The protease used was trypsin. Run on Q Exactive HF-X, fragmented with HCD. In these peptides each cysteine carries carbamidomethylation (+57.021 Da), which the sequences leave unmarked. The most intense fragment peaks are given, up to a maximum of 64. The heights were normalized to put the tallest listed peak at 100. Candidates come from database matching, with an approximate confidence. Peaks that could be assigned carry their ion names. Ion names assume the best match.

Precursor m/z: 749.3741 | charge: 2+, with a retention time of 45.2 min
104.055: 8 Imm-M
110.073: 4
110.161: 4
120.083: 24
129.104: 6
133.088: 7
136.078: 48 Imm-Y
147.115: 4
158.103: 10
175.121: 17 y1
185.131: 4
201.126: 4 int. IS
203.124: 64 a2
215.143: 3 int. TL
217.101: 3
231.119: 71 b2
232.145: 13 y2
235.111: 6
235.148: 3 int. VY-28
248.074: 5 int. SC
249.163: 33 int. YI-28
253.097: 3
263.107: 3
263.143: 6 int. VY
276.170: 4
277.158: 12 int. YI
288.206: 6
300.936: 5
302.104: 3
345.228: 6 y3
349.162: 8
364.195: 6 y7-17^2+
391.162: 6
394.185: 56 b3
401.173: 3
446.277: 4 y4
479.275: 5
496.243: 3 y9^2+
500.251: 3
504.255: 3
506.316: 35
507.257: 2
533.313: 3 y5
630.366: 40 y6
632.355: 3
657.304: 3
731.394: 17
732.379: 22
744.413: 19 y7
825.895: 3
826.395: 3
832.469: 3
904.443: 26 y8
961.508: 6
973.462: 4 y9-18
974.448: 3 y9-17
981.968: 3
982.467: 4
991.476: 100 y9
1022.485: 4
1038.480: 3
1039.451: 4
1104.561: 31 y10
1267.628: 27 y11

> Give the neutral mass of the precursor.
1496.734 Da; that is (m/z − 1.00728) times 2.

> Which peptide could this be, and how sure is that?
  MVYISCNPSTLGR | 0.99

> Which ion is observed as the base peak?
m/z 991.476, ion y9, the last 9 residues (SCNPSTLGR), charge 1+.

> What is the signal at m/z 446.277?
The ion y4 gives the peak at m/z 446.277; it corresponds to the last 4 residues (TLGR), charge 1+.

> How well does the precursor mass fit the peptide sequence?
The mass error is +14.7 ppm, as the calculated m/z is 749.3631.

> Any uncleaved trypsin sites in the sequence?
None were missed.